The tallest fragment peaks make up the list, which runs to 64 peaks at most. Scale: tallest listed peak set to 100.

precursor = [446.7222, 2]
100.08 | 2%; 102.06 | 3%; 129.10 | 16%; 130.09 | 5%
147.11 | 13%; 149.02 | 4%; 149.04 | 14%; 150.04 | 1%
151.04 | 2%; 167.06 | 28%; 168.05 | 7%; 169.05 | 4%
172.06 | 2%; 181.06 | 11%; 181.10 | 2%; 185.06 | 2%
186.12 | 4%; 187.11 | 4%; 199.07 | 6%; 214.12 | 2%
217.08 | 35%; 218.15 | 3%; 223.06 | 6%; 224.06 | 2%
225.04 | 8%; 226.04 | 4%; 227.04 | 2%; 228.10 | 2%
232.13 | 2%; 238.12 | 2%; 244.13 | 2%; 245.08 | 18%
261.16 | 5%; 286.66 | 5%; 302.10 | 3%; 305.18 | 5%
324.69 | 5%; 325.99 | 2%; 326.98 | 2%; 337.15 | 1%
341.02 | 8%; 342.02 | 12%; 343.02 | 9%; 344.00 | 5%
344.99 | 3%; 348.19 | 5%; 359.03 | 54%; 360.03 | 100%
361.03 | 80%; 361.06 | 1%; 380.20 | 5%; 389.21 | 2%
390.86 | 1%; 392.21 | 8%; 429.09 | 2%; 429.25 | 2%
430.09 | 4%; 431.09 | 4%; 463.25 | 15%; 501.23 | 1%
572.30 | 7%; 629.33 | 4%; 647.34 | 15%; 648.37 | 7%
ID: DEGKASSAK
Certainty: confident, 99%
PTMs: none; Intensity explained: 24%; Backbone bonds with an ion: 8 of 8; From protein: Albumin (ALB, P02768); Location: 211-219; Species: Homo sapiens; Neutral mass: 891.430 Da
Annotation:
mz,ion
102.06,imm E
129.10,y1-18
130.09,y1-17
147.11,y1
217.08,a2
218.15,y2
232.13,y5(2+)
245.08,b2
302.10,b3
305.18,y3
324.69,y7(2+)
380.20,y8-18(2+)
389.21,y8(2+)
392.21,y4
463.25,y5
501.23,b5
648.37,y7

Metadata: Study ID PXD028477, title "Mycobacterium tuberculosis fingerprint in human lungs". Organisms in this study: Homo sapiens and Mycobacterium tuberculosis H37Rv. Experimental condition: material: exhaled breath condensate; extract: total protein, trypsin digest. The digestion used trypsin. Instrument | Q Exactive HF-X.